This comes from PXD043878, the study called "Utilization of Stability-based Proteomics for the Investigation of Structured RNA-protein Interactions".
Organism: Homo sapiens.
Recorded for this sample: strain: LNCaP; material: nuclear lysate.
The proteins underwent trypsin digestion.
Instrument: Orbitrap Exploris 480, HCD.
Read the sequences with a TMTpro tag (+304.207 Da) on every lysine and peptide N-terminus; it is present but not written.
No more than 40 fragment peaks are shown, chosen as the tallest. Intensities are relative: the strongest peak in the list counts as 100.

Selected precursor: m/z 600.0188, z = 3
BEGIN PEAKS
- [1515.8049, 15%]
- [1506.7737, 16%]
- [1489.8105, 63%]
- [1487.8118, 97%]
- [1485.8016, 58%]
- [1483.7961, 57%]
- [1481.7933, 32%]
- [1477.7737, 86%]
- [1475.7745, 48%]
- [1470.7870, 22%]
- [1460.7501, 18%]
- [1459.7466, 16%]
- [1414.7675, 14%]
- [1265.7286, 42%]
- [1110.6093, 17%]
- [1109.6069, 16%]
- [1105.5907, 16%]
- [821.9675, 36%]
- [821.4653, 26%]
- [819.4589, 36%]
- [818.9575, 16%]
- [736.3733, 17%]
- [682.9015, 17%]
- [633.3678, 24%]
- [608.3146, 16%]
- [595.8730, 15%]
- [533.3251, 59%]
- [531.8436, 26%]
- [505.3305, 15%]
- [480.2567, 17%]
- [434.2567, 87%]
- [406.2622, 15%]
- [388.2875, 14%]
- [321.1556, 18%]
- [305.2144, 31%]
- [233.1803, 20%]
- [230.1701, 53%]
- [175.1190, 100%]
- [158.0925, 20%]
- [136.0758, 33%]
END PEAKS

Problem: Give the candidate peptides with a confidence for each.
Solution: {"EVPKQQAAYR": "almost certain"}

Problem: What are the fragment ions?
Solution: 136.0758 = immonium Y, 158.0925 = y1-NH3, 175.1190 = y1, 305.2144 = tag ion, 321.1556 = y2-NH3, 406.2622 = a1, 434.2567 = b1, 480.2567 = y4, 505.3305 = a2, 531.8436 = b4++, 533.3251 = b2, 595.8730 = b5++, 608.3146 = y5, 633.3678 = y8++, 682.9015 = y9++, 736.3733 = y6, 1265.7286 = y8